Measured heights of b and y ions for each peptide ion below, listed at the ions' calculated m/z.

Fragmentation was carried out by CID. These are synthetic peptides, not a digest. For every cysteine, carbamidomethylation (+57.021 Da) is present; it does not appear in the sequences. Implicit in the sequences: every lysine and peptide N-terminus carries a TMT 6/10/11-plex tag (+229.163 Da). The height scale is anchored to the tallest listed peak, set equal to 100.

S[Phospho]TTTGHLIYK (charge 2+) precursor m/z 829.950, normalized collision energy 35
    539.3391; 100 y2
    652.4232; 63 y3
    959.5876; 53 y6
    765.5072; 46 y4
    376.2757; 43 y1
    1120.5601; 38 b8
    1060.6353; 33 y7
    1262.7306; 32 y9
    902.5661; 28 y5
    1161.6830; 23 y8
    1007.4760; 22 b7
    1283.6234; 22 b9
    894.3920; 18 b6
    397.1686; 16 b1
    642.3154; 12 b9^2+
    581.3451; 10 y8^2+
    757.3331; 6 b5
    498.2162; 4 b2
    599.2639; 3 b3
    447.6996; 2 b6^2+
    504.2417; 2 b7^2+
    631.8690; 2 y9^2+
    700.3116; 1 b4

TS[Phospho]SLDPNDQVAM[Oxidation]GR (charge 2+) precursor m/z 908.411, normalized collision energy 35
    1003.4626; 100 y9
    813.3593; 67 b5
    677.3399; 21 y6
    1139.4819; 16 b8
    1318.6056; 9 y12
    1118.4895; 8 y10
    698.3323; 6 b4
    498.2162; 3 b2
    450.2129; 2 y4
    792.3669; 2 y7
    1024.4550; 2 b7
    1231.5736; 2 y11
    1366.6089; 2 b10
    1437.6460; 2 b11
    331.2179; 1 b1
    549.2814; 1 y5

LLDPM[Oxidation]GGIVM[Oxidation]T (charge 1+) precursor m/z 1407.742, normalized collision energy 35
    571.3653; 100 b3
    837.3845; 64 y8
    1141.6488; 45 b9
    1042.5804; 35 b8
    1288.6842; 32 b10
    929.4964; 7 b7
    952.4114; 7 y9
    815.4534; 6 b5
    456.3383; 5 b2
    1065.4955; 4 y10
    872.4749; 3 b6
    593.2963; 1 y6
    668.4180; 1 b4